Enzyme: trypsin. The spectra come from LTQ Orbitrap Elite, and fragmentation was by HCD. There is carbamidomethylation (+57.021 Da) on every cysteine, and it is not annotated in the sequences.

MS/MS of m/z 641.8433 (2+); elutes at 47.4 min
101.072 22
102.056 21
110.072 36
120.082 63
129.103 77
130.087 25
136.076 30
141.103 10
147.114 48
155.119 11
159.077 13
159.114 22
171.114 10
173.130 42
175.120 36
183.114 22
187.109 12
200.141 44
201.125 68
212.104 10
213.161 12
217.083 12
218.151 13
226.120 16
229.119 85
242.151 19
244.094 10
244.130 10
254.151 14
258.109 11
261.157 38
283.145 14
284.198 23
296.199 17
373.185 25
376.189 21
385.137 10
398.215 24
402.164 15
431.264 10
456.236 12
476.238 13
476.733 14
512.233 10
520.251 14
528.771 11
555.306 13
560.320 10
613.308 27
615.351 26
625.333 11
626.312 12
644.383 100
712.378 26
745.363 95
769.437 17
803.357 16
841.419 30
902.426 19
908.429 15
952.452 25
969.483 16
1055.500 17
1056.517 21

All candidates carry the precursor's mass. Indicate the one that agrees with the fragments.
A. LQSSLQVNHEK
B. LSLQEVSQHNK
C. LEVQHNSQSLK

(B)
Matches among the b and y ions: 2 for A, 8 for B and 1 for C.

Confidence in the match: 99%
Identified fragments: 101.072 -> imm. Q, 102.056 -> imm. E, 110.072 -> imm. H, 129.103 -> y_1-18, 130.087 -> y_1-17, 147.114 -> y_1, 173.130 -> a_2, 183.114 -> b_2-18, 201.125 -> b_2, 244.130 -> y_2-17, 261.157 -> y_2, 296.199 -> b_3-18, 398.215 -> y_3, 476.238 -> y_8-18^2+, 476.733 -> y_8-17^2+, 613.308 -> y_5, 712.378 -> y_6, 841.419 -> y_7, 952.452 -> y_8-17, 969.483 -> y_8